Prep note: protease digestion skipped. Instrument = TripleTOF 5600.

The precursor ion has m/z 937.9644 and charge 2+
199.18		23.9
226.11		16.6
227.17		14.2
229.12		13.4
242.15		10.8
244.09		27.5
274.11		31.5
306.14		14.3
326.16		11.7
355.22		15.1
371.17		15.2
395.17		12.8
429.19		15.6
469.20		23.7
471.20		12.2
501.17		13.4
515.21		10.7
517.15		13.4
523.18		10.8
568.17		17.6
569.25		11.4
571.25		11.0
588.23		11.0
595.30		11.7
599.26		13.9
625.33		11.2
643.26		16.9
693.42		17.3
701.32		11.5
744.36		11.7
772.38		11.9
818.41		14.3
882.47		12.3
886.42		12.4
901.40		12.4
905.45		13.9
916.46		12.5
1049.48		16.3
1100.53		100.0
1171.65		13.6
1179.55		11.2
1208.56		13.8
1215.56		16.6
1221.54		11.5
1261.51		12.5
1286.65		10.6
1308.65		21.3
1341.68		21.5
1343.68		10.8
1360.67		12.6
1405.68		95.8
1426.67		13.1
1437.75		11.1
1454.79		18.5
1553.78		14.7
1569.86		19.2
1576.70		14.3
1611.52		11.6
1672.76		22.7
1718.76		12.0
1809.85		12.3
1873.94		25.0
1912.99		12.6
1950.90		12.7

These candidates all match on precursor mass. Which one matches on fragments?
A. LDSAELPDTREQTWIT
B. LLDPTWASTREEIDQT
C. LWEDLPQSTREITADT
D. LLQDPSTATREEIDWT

It is D, LLQDPSTATREEIDWT. The counts of b and y ions that match are 1 for A, 1 for B, 1 for C and 8 for D.

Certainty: confident
Interpreted peaks:
y12	1405.68
a2	199.18
b12	1341.68
y11	1308.65
b13	1454.79
y8	1049.48
y2	306.14
b2	227.17
y10	1221.54
b13-NH3	1437.75